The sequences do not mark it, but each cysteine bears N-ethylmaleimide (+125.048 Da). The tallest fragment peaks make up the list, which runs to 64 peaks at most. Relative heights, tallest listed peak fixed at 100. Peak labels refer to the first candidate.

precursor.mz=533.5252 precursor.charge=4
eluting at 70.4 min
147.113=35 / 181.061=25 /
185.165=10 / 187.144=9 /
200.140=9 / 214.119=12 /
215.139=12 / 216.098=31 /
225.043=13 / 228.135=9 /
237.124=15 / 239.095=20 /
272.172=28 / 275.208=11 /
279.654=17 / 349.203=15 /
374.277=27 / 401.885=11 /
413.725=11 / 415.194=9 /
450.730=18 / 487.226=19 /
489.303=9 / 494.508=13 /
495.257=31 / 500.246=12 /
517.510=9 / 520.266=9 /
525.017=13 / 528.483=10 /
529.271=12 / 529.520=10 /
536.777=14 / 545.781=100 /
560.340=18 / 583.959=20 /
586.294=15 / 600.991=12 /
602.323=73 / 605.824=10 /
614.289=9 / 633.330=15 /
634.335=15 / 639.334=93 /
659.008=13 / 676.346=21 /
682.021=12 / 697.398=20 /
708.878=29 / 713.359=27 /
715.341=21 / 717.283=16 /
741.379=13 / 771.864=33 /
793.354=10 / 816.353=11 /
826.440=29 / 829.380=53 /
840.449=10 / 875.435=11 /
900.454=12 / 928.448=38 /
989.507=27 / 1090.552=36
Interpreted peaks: 545.781 -> y9(2+) | 639.334 -> y17(3+) | 602.323 -> y10(2+) | 829.380 -> b8 | 928.448 -> b9 | 1090.552 -> y9 | 147.113 -> y1 | 216.098 -> b2 | 495.257 -> y8(2+) | 708.878 -> y13(2+) | 826.440 -> y7 | 374.277 -> y3 | 989.507 -> y8 | 715.341 -> b6 | 697.398 -> y6 | 487.226 -> b4 | 560.340 -> y5 | 586.294 -> b5 | 349.203 -> y6(2+) | 536.777 -> y9-H2O(2+) | 214.119 -> GGV internal | 682.021 -> y18(3+) | 529.271 -> precursor-NH3(4+) | 500.246 -> DRVE internal | 900.454 -> a9 | 600.991 -> y16(3+) | 215.139 -> IT internal | 413.725 -> y7(2+) | 275.208 -> y2 | 401.885 -> y10(3+) | 529.520 -> precursor-NH3(4+)+i | 415.194 -> b8(2+) | 187.144 -> IT-CO internal | 489.303 -> y4
Peptide matches:
- SQDRVEGGVITYEHADVKK (confidence 0.99)
Modifications: none
Chemical formula: C91H147N27O32
Calculated mass: 2130.0705 Da
Precursor mass error: +0.5 ppm
Bond coverage: 17 of 18
Order taken from the database: none

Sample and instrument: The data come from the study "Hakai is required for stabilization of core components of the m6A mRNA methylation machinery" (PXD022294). The sample was taken from Drosophila melanogaster. Experimental condition: strain: S2R+; material: cells; genotype: control knockdown (lacZ dsRNA). Proteins were cut into peptides with trypsin. Instrument: Q Exactive Plus, HCD.